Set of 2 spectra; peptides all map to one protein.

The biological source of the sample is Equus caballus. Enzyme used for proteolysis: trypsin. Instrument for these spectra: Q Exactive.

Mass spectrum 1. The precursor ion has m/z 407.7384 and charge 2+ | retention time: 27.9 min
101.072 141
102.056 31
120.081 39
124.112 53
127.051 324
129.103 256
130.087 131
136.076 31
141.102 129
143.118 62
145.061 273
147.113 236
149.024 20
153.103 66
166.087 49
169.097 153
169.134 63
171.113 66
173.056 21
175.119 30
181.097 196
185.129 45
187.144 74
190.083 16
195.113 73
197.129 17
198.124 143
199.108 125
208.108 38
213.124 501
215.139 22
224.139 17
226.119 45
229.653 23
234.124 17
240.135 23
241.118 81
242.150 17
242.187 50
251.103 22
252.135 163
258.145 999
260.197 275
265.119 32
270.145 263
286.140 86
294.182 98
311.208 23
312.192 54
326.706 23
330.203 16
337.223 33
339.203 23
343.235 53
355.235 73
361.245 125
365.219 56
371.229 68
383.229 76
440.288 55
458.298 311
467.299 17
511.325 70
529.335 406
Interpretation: (cam)-DIAPTLK (0.85) / D(cam)IAPTLK (0.05)
These differ only in where the modification sits.
Peak assignments for the first candidate: y1 = 147.113 | y2 = 260.197 | y3 = 361.245 | y4 = 458.298 | y4^2+ = 229.653 | y5 = 529.335 | b1 = 173.056 | b2 = 286.140 | y1-H2O = 129.103 | y1-NH3 = 130.087 | y2-H2O = 242.187 | y3-H2O = 343.235 | y4-H2O = 440.288 | y5-H2O = 511.325 | a1 = 145.061 | a2 = 258.145 | internal AP-CO = 141.102 | internal AP = 169.097 | internal PT-CO = 171.113 | internal PT-H2O = 181.097 | internal IA = 185.129 | internal TL-CO = 187.144 | internal TL-H2O = 197.129 | internal PT = 199.108 | internal TL = 215.139 | internal APT-H2O = 252.135 | internal APT = 270.145 | internal PTL-H2O = 294.182 | internal PTL = 312.192 | internal IAPT = 383.229

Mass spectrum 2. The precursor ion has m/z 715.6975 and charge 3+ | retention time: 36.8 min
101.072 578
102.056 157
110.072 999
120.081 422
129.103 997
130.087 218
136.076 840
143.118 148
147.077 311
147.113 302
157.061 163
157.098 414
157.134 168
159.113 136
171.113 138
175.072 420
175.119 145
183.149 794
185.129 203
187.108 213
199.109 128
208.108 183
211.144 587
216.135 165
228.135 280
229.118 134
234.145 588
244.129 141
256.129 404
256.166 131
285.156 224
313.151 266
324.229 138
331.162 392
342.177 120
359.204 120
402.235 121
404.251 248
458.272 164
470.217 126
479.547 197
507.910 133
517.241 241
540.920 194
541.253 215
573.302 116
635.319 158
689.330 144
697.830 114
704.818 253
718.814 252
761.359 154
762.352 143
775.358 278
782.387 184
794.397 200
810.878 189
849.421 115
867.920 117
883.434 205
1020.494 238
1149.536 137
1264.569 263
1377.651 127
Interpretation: SSVGVQPILN(deam)EHTFC(cam)AGLSK (0.99)
Peak assignments: y1 = 147.113 | y2 = 234.145 | y4 = 404.251 | y6 = 635.319 | y7 = 782.387 | y8 = 883.434 | y9 = 1020.494 | y10 = 1149.536 | y11 = 1264.569 | y12 = 1377.651 | y12^2+ = 689.330 | y14^2+ = 794.397 | b2 = 175.072 | b4 = 331.162 | y1-H2O = 129.103 | y1-NH3 = 130.087 | y2-H2O = 216.135 | y15-H2O^2+ = 849.421 | b2-H2O = 157.061 | b3-H2O = 256.129 | b4-H2O = 313.151 | a2 = 147.077 | internal GL-CO = 143.118 | internal VG = 157.098 | internal SV-CO = 159.113 | internal GL = 171.113 | internal PI-CO = 183.149 | internal SV = 187.108 | internal PI = 211.144 | internal VQ = 228.135 | internal LN(deam) = 229.118 | internal SVG = 244.129 | internal VGV = 256.166 | internal GVQ = 285.156 | internal PIL = 324.229 | imm. Q = 101.072 | imm. E = 102.056 | imm. H = 110.072 | imm. F = 120.081

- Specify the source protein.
  Haptoglobin (LOC100067869, F6XWM5).

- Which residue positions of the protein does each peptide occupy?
  DIAPTLK (176-182), SSVGVQPILNEHTFCAGLSK (286-305).

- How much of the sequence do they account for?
  The peptides include 27 of the 366 residues of the protein (7%).